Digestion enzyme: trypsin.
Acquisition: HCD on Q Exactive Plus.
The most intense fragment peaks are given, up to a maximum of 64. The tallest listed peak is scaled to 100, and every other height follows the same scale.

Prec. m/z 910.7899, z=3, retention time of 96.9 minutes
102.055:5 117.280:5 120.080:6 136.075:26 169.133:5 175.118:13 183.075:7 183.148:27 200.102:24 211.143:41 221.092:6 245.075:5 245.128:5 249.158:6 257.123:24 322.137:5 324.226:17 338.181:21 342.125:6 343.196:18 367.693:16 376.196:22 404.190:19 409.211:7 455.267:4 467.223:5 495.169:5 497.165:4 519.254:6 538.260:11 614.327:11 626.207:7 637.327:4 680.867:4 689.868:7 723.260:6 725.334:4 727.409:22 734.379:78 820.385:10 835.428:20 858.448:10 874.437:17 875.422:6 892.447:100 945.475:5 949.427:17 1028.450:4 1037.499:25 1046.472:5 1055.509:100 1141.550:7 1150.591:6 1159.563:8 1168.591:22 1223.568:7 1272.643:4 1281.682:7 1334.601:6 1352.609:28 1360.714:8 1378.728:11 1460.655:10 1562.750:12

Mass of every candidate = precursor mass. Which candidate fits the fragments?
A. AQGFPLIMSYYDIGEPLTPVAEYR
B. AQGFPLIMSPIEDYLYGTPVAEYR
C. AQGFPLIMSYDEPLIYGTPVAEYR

AQGFPLIMSYDEPLIYGTPVAEYR (C). The b and y ions that match come to 15 for A, 19 for B and 24 for C.

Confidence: high
Fragment ions:
102.055 → immonium E
120.080 → immonium F
136.075 → immonium Y
175.118 → y1
183.075 → b2-NH3
183.148 → PL-CO internal
200.102 → b2
211.143 → PL internal
221.092 → YG internal
245.075 → DE internal
245.128 → FP internal
257.123 → b3
322.137 → YGT internal
324.226 → PLI internal
338.181 → y2
342.125 → DEP internal
367.693 → y6 2+
376.196 → a4
404.190 → b4
409.211 → y7-H2O 2+
455.267 → PLIM internal
467.223 → y3
495.169 → SYDE internal
497.165 → MSYD internal
519.254 → y9-H2O 2+
538.260 → y4
614.327 → b6
637.327 → y5
680.867 → y12-H2O 2+
689.868 → y12 2+
727.409 → b7
734.379 → y6
835.428 → y7
858.448 → b8
874.437 → y8-H2O
875.422 → y8-NH3
892.447 → y8
945.475 → b9
1037.499 → y9-H2O
1055.509 → y9
1150.591 → y10-H2O
1168.591 → y10
1223.568 → b11
1281.682 → y11
1334.601 → b12-H2O
1352.609 → b12
1360.714 → y12-H2O
1378.728 → y12
1562.750 → b14